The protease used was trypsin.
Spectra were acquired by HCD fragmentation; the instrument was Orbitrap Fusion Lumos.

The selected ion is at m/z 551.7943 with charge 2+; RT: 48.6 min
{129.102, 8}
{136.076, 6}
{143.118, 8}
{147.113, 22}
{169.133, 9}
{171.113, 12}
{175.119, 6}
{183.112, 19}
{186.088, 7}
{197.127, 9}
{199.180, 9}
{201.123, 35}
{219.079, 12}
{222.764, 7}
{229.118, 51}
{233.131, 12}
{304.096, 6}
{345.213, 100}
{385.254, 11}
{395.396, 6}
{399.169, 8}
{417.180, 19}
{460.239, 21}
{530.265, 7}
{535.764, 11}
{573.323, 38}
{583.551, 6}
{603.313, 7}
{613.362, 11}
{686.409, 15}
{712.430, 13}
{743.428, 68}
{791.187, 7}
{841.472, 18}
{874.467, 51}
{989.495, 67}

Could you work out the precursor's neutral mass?
A neutral mass of 1101.574 Da follows from (m/z − 1.00728) × 2.

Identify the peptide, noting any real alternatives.
IDMGILDPTK
Match probability: 0.99

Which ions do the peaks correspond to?
y1-H2O 129.102, internal-GI-CO 143.118, y1 147.113, internal-GI 171.113, a2 201.123, b2 229.118, internal-DMG 304.096, y3 345.213, b4-H2O 399.169, b4 417.180, y4 460.239, b5 530.265, y5 573.323, y6 686.409, y7 743.428, y8 874.467, y9 989.495

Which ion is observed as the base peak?
The annotation at m/z 345.213 is y3, which stands for the last 3 residues (PTK), charge 1+.

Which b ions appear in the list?
b2, b4 and b5.

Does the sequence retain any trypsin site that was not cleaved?
Count: 0.

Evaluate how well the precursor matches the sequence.
m/z (calc) = 551.7943; error = 0.0 ppm.